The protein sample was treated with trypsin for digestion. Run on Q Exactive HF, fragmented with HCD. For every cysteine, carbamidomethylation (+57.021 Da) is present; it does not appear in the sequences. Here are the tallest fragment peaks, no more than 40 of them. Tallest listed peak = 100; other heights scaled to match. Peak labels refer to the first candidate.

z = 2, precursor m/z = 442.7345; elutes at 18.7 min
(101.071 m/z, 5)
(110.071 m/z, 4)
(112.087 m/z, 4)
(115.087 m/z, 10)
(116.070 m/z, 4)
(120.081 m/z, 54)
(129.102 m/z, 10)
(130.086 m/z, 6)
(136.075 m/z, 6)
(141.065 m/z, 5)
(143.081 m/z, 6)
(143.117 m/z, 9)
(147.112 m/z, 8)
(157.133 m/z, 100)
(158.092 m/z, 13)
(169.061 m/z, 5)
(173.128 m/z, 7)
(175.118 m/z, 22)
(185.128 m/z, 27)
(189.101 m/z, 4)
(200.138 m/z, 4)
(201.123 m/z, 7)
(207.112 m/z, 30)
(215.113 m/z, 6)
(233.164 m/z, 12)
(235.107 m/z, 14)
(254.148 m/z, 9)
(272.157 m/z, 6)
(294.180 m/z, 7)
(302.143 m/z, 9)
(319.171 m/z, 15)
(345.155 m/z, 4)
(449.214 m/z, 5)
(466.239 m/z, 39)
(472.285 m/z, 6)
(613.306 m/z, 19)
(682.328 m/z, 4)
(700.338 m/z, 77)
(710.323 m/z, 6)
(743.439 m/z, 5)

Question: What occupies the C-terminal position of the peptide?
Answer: R, that is, arginine.

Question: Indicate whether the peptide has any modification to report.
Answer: No, there is none to report.

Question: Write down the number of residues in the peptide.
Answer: 8 residues.

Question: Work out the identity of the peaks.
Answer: 157.13: a2+, 700.34: y6+, 120.08: Imm-F, 466.24: y4+, 207.11: int(SF-CO), 185.13: b2+, 175.12: y1+, 613.31: y5+, 319.17: y3+, 235.11: int(SF), 158.09: y1-NH3+, 254.15: b3-H2O+, 302.14: y3-NH3+, 201.12: int(LS), 173.13: int(LS-CO), 215.11: y2-NH3+, 272.16: b3+, 449.21: y4-NH3+, 112.09: Imm-R-NH3, 682.33: y6-H2O+

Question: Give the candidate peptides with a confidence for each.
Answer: ALSFFSGR
Match confidence: high